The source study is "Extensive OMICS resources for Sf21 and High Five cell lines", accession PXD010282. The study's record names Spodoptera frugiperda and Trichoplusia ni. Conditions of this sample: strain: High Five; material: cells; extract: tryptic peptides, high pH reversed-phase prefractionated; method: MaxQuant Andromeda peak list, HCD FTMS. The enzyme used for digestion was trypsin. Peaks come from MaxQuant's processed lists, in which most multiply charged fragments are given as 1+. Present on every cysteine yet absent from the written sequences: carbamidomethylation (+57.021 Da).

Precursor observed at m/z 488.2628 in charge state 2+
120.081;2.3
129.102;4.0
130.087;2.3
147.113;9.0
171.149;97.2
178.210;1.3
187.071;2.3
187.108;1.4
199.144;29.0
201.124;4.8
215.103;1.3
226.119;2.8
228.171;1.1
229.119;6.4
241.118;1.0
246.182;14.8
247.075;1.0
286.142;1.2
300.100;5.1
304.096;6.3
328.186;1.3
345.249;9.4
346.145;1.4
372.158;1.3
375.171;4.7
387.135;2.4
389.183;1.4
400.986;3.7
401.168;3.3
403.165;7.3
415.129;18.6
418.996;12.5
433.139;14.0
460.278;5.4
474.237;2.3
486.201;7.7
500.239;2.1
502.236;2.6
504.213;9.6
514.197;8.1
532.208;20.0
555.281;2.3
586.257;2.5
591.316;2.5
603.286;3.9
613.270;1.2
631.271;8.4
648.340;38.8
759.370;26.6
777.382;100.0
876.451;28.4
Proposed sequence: VVEGMDVVK
Probability: 99%
Precursor error: +0.4 ppm
Bonds covered: 8 of 8
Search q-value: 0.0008
Specificity: one end was not made by the enzyme
Order taken from the database: none
Peak identities: 777.38 = y7 | 171.15 = a2 | 648.34 = y6 | 199.14 = b2 | 876.45 = y8 | 759.37 = y7-H2O | 246.18 = y2 | 433.14 = internal-EGMD | 345.25 = y3 | 147.11 = y1 | 631.27 = b6 | 403.17 = internal-GMDV | 229.12 = internal-VE | 304.10 = internal-GMD | 460.28 = y4 | 201.12 = internal-VE-CO | 129.10 = y1-H2O | 591.32 = y5 | 187.07 = internal-EG | 130.09 = y1-NH3 | 346.15 = internal-MDV | 187.11 = internal-DV-CO | 328.19 = b3 | 215.10 = internal-DV | 286.14 = internal-VEG | 613.27 = b6-H2O | 228.17 = y2-H2O | 247.08 = internal-MD